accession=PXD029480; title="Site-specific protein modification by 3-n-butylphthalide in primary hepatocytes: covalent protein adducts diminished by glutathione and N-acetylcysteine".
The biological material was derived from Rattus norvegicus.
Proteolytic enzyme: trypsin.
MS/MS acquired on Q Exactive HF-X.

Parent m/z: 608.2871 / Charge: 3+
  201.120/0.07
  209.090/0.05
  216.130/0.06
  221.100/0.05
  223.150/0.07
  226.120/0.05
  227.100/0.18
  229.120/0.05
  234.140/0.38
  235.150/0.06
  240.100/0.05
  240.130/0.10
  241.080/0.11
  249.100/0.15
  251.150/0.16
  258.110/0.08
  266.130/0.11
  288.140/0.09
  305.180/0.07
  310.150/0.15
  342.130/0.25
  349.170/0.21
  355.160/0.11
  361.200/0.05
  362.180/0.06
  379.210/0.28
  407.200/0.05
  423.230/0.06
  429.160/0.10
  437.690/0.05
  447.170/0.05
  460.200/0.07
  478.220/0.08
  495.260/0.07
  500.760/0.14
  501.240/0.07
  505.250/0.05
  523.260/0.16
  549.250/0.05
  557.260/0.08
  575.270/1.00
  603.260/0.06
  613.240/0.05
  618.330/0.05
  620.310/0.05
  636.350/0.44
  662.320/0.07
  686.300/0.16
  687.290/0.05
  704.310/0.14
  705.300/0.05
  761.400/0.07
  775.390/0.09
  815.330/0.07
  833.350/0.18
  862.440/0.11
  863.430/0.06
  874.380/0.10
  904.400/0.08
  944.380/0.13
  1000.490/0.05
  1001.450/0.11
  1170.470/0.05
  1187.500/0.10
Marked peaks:
349.170 → y3
478.220 → y4
575.270 → y5
288.140 → y5(2+)
704.310 → y6
833.350 → y7
1187.500 → y10
523.260 → b5
636.350 → b6
862.440 → b8
216.130 → y2-H2O
460.200 → y4-H2O
557.260 → y5-H2O
686.300 → y6-H2O
687.290 → y6-NH3
815.330 → y7-H2O
944.380 → y8-NH3
1170.470 → y10-NH3
240.130 → b3-H2O
505.250 → b5-H2O
618.330 → b6-H2O
240.100 → EQ-H2O internal
251.150 → HL internal
258.110 → EQ internal
342.130 → PED internal
355.160 → PEQ internal
379.210 → IQH internal
429.160 → PEDS internal
Peptide candidates:
* GSIQHLPEQEEPEDSK - 0.99
Modified residues: none; Calculated monoisotopic mass: 1821.8381 Da; Error: +0.8 ppm; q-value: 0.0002; From protein: Fetuin-B (Fetub, Q9QX79); Organism: Rattus norvegicus